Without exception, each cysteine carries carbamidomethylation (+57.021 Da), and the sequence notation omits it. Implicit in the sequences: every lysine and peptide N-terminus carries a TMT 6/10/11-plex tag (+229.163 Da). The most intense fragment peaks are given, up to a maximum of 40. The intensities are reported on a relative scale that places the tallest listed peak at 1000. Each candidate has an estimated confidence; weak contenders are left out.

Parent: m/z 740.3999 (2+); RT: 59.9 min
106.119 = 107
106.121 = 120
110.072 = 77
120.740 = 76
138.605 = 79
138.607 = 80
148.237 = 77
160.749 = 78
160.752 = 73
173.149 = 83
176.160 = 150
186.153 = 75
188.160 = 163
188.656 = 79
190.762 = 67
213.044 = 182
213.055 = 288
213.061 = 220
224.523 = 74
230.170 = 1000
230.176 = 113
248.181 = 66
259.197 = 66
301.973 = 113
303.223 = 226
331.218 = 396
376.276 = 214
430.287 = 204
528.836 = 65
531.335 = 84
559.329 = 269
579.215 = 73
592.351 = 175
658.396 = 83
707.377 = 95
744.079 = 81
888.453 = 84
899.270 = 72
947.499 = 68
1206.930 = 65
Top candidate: TVEVDDSEK
Match confidence: 99%
Next best: none
Monoisotopic mass: 1478.7870 Da
Error: -1.2 ppm
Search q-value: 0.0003
Protein match: Inhibitor of growth protein 5 (Ing5, Q9VJY8)
Location: 201-209
Observed mass: 1478.785 Da
Peak annotations:
106.119 = 107 n/a
106.121 = 120 n/a
110.072 = 77 n/a
120.740 = 76 n/a
138.605 = 79 n/a
138.607 = 80 n/a
148.237 = 77 n/a
160.749 = 78 n/a
160.752 = 73 n/a
173.149 = 83 n/a
176.160 = 150 n/a
186.153 = 75 n/a
188.160 = 163 n/a
188.656 = 79 n/a
190.762 = 67 n/a
213.044 = 182 n/a
213.055 = 288 n/a
213.061 = 220 n/a
224.523 = 74 n/a
230.170 = 1000 whole tag
230.176 = 113 n/a
248.181 = 66 n/a
259.197 = 66 n/a
301.973 = 113 n/a
303.223 = 226 a1
331.218 = 396 b1
376.276 = 214 y1
430.287 = 204 b2
528.836 = 65 n/a
531.335 = 84 a3
559.329 = 269 b3
579.215 = 73 n/a
592.351 = 175 y3
658.396 = 83 b4
707.377 = 95 y4
744.079 = 81 n/a
888.453 = 84 b6
899.270 = 72 n/a
947.499 = 68 n/a
1206.930 = 65 n/a

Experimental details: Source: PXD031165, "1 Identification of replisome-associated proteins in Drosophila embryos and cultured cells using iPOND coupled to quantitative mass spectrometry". The biological source of the sample is Drosophila melanogaster. Conditions of this sample: material: whole embryos; time: 3-5 h after egg laying (post-MZT); extract: iPOND streptavidin pull-down of EdU-labelled nascent chromatin; multiplexed conditions: EdU pulse and thymidine chase replicates. Digested with trypsin. The experiment used HCD for fragmentation.